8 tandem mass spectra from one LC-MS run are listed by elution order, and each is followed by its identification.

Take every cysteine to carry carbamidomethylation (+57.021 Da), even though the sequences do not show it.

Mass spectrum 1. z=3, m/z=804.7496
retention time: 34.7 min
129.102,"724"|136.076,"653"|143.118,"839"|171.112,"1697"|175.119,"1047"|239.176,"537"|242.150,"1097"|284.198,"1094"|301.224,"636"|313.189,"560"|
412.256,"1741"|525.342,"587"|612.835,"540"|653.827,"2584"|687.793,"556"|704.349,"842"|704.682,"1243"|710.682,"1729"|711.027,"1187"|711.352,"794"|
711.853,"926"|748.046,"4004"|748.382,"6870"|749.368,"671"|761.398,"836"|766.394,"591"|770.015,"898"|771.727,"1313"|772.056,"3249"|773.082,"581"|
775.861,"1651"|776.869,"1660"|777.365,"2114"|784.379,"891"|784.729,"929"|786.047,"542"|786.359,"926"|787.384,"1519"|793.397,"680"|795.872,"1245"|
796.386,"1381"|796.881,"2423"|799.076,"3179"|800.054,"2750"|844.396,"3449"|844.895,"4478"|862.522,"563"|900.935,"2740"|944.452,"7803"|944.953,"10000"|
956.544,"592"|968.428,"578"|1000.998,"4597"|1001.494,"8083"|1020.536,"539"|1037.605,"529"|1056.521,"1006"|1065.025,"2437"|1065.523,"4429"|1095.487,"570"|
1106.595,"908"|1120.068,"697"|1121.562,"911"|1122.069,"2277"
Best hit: VALQLSLHEDINQRQYEAER (confidence 0.99)
Fragment annotation: [(136.076, "immonium Y"), (143.118, "a2"), (171.112, "b2"), (175.119, "y1"), (284.198, "b3"), (313.189, "internal-ALQ"), (412.256, "b4"), (525.342, "b5"), (653.827, "y10(2+)"), (711.352, "y11(2+)"), (711.853, "y11(2+) 13C"), (748.046, "y18(3+)"), (748.382, "y18(3+) 13C"), (771.727, "y19(3+)"), (772.056, "y19(3+) 13C"), (775.861, "y12(2+)"), (777.365, "y6-H2O"), (799.076, "precursor-NH3(3+)"), (844.396, "y13(2+)"), (844.895, "y13(2+) 13C"), (862.522, "b8"), (900.935, "y14(2+)"), (944.452, "y15(2+)"), (944.953, "y15(2+) 13C"), (1000.998, "y16(2+)"), (1001.494, "y16(2+) 13C"), (1056.521, "y17-NH3(2+)"), (1065.025, "y17(2+)"), (1065.523, "y17(2+) 13C"), (1106.595, "b10"), (1121.562, "y18(2+)"), (1122.069, "y18(2+) 13C")]

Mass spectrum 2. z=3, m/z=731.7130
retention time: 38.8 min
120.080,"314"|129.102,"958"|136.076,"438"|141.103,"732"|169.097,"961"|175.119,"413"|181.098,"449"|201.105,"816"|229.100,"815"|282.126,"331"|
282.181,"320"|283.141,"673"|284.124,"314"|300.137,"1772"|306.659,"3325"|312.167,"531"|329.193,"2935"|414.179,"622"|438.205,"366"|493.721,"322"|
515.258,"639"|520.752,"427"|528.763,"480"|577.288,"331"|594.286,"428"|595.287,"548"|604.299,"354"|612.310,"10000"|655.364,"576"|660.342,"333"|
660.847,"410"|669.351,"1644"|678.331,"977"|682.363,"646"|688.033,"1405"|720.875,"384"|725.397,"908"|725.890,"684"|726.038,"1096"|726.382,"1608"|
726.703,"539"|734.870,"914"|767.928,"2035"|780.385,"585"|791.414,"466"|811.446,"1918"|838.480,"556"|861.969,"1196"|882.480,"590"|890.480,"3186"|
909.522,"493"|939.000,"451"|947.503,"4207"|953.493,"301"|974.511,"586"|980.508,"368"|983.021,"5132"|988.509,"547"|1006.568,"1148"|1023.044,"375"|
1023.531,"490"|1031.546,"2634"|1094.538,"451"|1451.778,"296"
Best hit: MPANGTSPQRFPALIPGEPGR (confidence 0.99)
Fragment annotation: [(120.080, "immonium F"), (141.103, "internal-PA-CO"), (169.097, "internal-PA"), (175.119, "y1"), (201.105, "a2"), (229.100, "b2"), (282.126, "b3-H2O"), (282.181, "internal-PAL"), (283.141, "internal-PAN"), (284.124, "internal-PGE"), (300.137, "b3"), (306.659, "y6(2+)"), (312.167, "y3-NH3"), (329.193, "y3"), (414.179, "b4"), (515.258, "y5"), (520.752, "b10(2+)"), (594.286, "b11(2+)"), (595.287, "y6-NH3"), (612.310, "y6"), (678.331, "b13(2+)"), (688.033, "y20(3+)"), (725.397, "y7"), (726.038, "precursor-NH3(3+)"), (734.870, "b14(2+)"), (767.928, "y14(2+)"), (791.414, "b15(2+)"), (811.446, "y15(2+)"), (838.480, "y8"), (861.969, "y16(2+)"), (890.480, "y17(2+)"), (909.522, "y9"), (947.503, "y18(2+)"), (974.511, "y19-NH3(2+)"), (983.021, "y19(2+)"), (1006.568, "y10"), (1031.546, "y20(2+)")]

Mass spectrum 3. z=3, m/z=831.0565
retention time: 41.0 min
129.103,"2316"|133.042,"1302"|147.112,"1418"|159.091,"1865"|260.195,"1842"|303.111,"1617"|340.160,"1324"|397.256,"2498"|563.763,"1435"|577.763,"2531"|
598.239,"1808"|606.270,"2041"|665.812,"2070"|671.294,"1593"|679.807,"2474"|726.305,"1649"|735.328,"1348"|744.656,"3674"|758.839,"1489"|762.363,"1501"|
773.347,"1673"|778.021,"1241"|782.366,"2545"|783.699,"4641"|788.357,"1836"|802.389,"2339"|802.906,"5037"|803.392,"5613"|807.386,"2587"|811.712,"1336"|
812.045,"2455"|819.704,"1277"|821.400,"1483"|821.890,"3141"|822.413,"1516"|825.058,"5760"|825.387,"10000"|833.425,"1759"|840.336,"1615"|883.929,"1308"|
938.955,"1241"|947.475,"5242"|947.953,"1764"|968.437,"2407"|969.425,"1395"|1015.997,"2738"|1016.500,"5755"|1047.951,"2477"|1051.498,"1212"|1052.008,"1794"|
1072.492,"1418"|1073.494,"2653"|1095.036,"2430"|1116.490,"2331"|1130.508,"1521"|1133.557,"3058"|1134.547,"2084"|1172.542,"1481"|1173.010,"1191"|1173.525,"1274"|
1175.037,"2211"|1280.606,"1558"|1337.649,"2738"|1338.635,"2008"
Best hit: AACSAHQNKWGFWNCYLHLK (confidence 0.99)
Fragment annotation: [(129.103, "y1-H2O"), (133.042, "immonium C(cam)"), (147.112, "y1"), (159.091, "immonium W"), (260.195, "y2"), (303.111, "b3"), (397.256, "y3"), (577.763, "b10(2+)"), (598.239, "b6"), (606.270, "b11(2+)"), (671.294, "b12-NH3(2+)"), (679.807, "b12(2+)"), (726.305, "b7"), (762.363, "y11(2+)"), (783.699, "y18(3+)"), (825.058, "precursor-H2O(3+)"), (825.387, "precursor-NH3(3+)"), (833.425, "y6"), (840.336, "b8"), (938.955, "y14-NH3(2+)"), (947.475, "y7"), (968.437, "b9"), (1015.997, "y15(2+)"), (1016.500, "y15(2+) 13C"), (1047.951, "b17(2+)"), (1051.498, "y16(2+)"), (1052.008, "y16(2+) 13C"), (1095.036, "y17(2+)"), (1116.490, "b18(2+)"), (1133.557, "y8"), (1173.010, "b19(2+)"), (1175.037, "y18(2+)"), (1280.606, "y9"), (1337.649, "y10")]

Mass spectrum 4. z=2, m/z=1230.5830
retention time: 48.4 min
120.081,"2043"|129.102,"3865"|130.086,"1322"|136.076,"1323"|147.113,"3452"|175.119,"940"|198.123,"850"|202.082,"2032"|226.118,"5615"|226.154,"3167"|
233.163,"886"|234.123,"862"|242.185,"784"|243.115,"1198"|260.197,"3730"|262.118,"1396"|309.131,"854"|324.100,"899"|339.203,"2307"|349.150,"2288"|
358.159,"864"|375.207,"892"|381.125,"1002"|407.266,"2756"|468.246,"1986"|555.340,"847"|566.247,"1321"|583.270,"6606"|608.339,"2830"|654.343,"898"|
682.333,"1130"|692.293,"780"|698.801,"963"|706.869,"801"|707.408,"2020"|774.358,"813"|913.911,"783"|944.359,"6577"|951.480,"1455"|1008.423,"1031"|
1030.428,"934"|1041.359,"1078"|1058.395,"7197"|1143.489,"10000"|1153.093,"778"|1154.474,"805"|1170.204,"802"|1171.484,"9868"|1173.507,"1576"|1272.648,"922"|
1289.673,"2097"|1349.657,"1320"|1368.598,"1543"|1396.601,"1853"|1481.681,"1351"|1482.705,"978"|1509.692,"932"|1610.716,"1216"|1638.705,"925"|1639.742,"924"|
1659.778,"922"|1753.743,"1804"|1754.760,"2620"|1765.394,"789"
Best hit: YCGYREDNIPQLEDVSNFLK (confidence 0.99)
Fragment annotation: [(120.081, "immonium F"), (129.102, "y1-H2O"), (130.086, "y1-NH3"), (136.076, "immonium Y"), (147.113, "y1"), (198.123, "internal-PQ-CO"), (202.082, "internal-SN"), (226.118, "internal-PQ"), (234.123, "internal-NF-CO"), (242.185, "y2-H2O"), (260.197, "y2"), (262.118, "internal-NF"), (324.100, "b2"), (339.203, "internal-IPQ"), (349.150, "internal-SNF"), (358.159, "internal-LED"), (381.125, "b3"), (407.266, "y3"), (468.246, "internal-PQLE"), (583.270, "internal-PQLED"), (608.339, "y5"), (698.801, "b11(2+)"), (707.408, "y6"), (944.359, "b7"), (951.480, "y8"), (1058.395, "b8"), (1143.489, "a9"), (1171.484, "b9"), (1272.648, "y11-NH3"), (1289.673, "y11"), (1368.598, "a11"), (1396.601, "b11"), (1481.681, "a12"), (1509.692, "b12"), (1638.705, "b13"), (1753.743, "b14"), (1754.760, "b14 13C")]

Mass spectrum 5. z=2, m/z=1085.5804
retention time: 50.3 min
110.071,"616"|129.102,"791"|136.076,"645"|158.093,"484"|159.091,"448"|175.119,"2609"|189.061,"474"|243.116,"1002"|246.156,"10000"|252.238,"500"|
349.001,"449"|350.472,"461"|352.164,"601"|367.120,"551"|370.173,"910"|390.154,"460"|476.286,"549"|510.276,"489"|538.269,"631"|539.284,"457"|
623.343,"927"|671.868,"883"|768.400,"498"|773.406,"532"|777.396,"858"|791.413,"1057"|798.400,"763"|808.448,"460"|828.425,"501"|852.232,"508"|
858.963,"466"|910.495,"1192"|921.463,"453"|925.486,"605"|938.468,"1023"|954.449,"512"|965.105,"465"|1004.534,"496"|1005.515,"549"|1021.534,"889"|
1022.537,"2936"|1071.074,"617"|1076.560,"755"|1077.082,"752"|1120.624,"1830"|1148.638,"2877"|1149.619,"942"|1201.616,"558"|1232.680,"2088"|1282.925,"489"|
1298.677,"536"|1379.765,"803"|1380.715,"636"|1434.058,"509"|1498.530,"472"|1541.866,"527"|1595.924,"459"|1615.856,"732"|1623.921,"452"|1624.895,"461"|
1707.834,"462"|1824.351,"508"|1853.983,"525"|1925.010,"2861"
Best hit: SGGPAPAPRFPLPPPLAWDAR (confidence 0.99)
Fragment annotation: [(158.093, "y1-NH3"), (159.091, "immonium W"), (175.119, "y1"), (246.156, "y2"), (352.164, "b5-H2O"), (370.173, "b5"), (476.286, "internal-PPPLA"), (538.269, "b7"), (623.343, "b13(2+)"), (671.868, "b14(2+)"), (773.406, "b9-H2O"), (791.413, "b9"), (808.448, "y14-NH3(2+)"), (828.425, "y7"), (910.495, "a10"), (921.463, "b10-NH3"), (925.486, "y8"), (938.468, "b10"), (1004.534, "y9-H2O"), (1005.515, "y9-NH3"), (1022.537, "y9"), (1076.560, "precursor-H2O(2+)"), (1077.082, "precursor-NH3(2+)"), (1120.624, "a12"), (1148.638, "b12"), (1232.680, "y11"), (1379.765, "y12"), (1615.856, "y14-NH3"), (1623.921, "b17"), (1853.983, "y17-H2O"), (1925.010, "b19")]

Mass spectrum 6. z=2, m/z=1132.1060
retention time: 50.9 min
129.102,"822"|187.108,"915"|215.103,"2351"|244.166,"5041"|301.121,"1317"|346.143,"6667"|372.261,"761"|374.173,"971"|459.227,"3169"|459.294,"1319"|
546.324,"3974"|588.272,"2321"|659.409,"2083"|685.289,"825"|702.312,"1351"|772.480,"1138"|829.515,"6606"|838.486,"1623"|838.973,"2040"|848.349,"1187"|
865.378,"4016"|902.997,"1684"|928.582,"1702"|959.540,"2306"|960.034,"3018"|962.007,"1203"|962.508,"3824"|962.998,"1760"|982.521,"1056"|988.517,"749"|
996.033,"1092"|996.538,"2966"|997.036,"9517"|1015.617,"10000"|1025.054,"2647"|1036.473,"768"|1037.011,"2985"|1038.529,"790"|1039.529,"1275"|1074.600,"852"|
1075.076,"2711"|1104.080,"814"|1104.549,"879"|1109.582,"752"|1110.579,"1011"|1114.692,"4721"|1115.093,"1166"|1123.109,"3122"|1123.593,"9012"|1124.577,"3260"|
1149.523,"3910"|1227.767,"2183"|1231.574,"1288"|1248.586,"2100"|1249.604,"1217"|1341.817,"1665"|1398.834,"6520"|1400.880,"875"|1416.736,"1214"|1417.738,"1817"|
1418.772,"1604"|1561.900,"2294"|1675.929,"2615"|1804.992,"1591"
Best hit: DVMLENYGNLVSVGLLSSKPK (confidence 0.99)
Fragment annotation: [(129.102, "y1-H2O"), (187.108, "a2"), (215.103, "b2"), (244.166, "y2"), (346.143, "b3"), (372.261, "y3"), (374.173, "internal-MLE"), (459.227, "b4"), (459.294, "y4"), (546.324, "y5"), (588.272, "b5"), (659.409, "y6"), (685.289, "b6-NH3"), (702.312, "b6"), (829.515, "y8"), (848.349, "b7-NH3"), (865.378, "b7"), (902.997, "y17(2+)"), (928.582, "y9"), (959.540, "y18(2+)"), (960.034, "y18(2+) 13C"), (1015.617, "y10"), (1025.054, "y19(2+)"), (1074.600, "y20(2+)"), (1114.692, "y11"), (1123.109, "precursor-H2O(2+)"), (1123.593, "precursor-NH3(2+)"), (1149.523, "b10"), (1227.767, "y12"), (1231.574, "b11-NH3"), (1248.586, "b11"), (1341.817, "y13"), (1398.834, "y14"), (1561.900, "y15"), (1675.929, "y16"), (1804.992, "y17")]

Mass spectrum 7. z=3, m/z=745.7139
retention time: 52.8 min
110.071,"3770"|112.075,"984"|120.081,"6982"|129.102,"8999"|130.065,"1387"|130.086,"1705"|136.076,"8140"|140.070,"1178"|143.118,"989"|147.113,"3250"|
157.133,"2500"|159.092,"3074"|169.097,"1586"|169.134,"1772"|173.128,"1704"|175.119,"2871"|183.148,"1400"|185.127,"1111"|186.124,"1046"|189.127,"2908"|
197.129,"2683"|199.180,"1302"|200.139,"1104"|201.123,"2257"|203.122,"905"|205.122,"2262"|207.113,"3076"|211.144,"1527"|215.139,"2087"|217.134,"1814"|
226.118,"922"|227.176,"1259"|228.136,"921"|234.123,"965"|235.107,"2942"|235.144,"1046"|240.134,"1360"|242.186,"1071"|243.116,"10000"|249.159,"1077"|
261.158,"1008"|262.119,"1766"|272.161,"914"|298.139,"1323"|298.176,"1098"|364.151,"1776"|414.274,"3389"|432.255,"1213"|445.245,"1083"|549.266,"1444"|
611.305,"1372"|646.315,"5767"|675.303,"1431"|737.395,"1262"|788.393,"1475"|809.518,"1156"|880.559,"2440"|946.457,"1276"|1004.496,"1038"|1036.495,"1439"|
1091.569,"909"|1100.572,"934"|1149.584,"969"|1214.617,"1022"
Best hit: NFNVWNIKEMLSIPSGSGNK (confidence 0.90)
Fragment annotation: [(120.081, "immonium F"), (129.102, "y1-H2O"), (130.086, "y1-NH3"), (147.113, "y1"), (159.092, "immonium W"), (234.123, "a2"), (261.158, "y2"), (262.119, "b2"), (298.176, "internal-SIP"), (445.245, "internal-MLSI"), (549.266, "y6"), (646.315, "y7"), (1036.495, "b19-NH3(2+)")]
Probable co-eluting peptide: ELRLALLAPAELSALEEQNR, 3+, precursor 746.08. Ions: y1 175.119, y5 675.303, y6 788.393, b8 880.559, y8 946.457

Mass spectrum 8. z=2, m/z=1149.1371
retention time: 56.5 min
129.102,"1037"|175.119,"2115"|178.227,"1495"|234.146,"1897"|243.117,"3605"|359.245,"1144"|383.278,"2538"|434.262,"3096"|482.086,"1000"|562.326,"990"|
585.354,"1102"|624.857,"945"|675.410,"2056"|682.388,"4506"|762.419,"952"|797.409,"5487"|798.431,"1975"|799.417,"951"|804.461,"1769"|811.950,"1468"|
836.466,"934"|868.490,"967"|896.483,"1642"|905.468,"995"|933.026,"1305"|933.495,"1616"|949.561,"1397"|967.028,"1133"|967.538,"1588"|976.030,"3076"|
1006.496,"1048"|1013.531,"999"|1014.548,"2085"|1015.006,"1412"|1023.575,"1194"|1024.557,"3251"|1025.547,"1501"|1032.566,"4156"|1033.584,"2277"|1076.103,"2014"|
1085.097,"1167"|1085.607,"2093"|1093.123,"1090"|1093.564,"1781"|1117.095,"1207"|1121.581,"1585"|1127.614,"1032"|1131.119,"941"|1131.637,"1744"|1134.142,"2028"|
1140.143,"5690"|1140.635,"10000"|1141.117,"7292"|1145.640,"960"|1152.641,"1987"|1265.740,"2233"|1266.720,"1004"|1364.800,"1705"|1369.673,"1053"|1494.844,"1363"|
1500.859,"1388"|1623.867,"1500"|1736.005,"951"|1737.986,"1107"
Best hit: LLRPSDDVQKIVEELQSLSK (confidence 0.99)
Fragment annotation: [(129.102, "y1-H2O"), (234.146, "y2"), (383.278, "b3"), (434.262, "y4"), (562.326, "y5"), (624.857, "b11-NH3(2+)"), (675.410, "y6"), (682.388, "b6"), (797.409, "b7"), (804.461, "y7"), (811.950, "b14(2+)"), (868.490, "b15(2+)"), (896.483, "b8"), (933.495, "y8"), (967.028, "b17-H2O(2+)"), (967.538, "b17-NH3(2+)"), (976.030, "b17(2+)"), (1014.548, "y9-H2O"), (1023.575, "b18-H2O(2+)"), (1024.557, "b9"), (1032.566, "y9"), (1076.103, "b19(2+)"), (1127.614, "y10-H2O"), (1140.143, "precursor-H2O(2+)"), (1140.635, "precursor-NH3(2+)"), (1145.640, "y10"), (1152.641, "b10"), (1265.740, "b11"), (1364.800, "b12"), (1500.859, "y13")]

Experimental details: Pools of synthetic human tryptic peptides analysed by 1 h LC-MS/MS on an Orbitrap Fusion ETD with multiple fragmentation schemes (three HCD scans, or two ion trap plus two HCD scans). Recorded for this sample: run type: standard. Peptide fragmentation: HCD. These are synthetic peptides, not a digest.